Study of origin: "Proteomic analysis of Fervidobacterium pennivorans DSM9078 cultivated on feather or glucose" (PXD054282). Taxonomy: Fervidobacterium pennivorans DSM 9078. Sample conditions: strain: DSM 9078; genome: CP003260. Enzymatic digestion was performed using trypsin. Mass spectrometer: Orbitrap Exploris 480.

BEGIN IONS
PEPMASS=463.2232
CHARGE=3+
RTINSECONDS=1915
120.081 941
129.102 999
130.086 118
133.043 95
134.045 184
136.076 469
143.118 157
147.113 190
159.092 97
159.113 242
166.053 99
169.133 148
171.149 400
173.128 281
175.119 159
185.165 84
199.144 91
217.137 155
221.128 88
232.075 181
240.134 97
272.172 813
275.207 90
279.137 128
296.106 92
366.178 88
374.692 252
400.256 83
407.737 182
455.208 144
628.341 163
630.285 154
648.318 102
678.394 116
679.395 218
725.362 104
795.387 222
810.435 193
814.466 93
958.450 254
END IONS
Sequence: VVAC[Carbamidomethyl]YFDEEKK (confident)
Mods: carbamidomethylation on C4 | Chemical formula: C62H94N14O20S | Share of listed intensity explained: 45% | Bond coverage: 6 of 10 | Protein: Universal bacterial protein YeaZ (Ferpe_1489, H9UDG5) | Location: 13-23 | Organism: Fervidobacterium pennivorans | Measured neutral mass: 1386.648 Da | Order not shown by the fragments: A3-C4, D7-E9
Ion assignments: immonium F (120.081) | y1-H2O+ (129.102) | y1-NH3+ (130.086) | immonium C(cam) (133.043) | immonium Y (136.076) | y1+ (147.113) | a2+ (171.149) | b2+ (199.144) | y2+ (275.207) | y5+ (648.318) | y6+ (795.387) | y7+ (958.450)